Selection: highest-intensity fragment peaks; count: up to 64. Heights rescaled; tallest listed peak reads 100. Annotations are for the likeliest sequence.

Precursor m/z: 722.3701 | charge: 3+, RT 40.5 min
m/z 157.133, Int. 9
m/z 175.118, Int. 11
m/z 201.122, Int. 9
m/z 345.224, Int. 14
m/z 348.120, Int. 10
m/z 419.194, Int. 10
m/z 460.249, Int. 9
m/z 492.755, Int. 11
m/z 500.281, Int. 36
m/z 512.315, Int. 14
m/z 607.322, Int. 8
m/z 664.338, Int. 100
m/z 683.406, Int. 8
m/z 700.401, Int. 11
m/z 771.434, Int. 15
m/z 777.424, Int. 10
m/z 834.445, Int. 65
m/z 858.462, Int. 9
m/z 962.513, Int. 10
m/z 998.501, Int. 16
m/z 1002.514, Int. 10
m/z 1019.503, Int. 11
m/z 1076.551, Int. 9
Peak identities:
y1: 175.118
y3: 345.224
int. GFDV: 419.194
y4: 460.249
b10-H2O 2+: 492.755
b4: 512.315
y5: 607.322
y6: 664.338
b6: 700.401
b7: 771.434
y7: 777.424
y8: 834.445
b8: 858.462
y10: 962.513
b10: 1002.514
y12: 1076.551
Rank 1: RELLTSASSGSGGGAGIGFDVAR - 0.99
Modified residues: none | Molecular formula: C90H149N29O33 | Monoisotopic mass: 2164.0873 Da | Mass error: +0.6 ppm | Matched intensity: 76% | Bond coverage: 14 of 22 | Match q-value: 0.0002 | Source protein: Ribosome-interacting GTPase 1 (RBG1, P39729) | Location: 40-62 | Measured neutral mass: 2164.088 Da | Stretches of unproven order: R1-L4, T5-S6, S9-G10, G14-A15, V21-A22

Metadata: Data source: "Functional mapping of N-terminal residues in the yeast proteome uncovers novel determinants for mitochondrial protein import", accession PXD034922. Sample from Saccharomyces cerevisiae. Conditions of this sample: strain: BY4741; material: cells; genotype: ARD1-protein A tagged; treatment: bait Ard1p (NatA); extract: IgG affinity purification of translating ribosomes (sel-TRAP). Proteins were cut into peptides with trypsin. Precursors were fragmented using HCD; instrument: Q Exactive.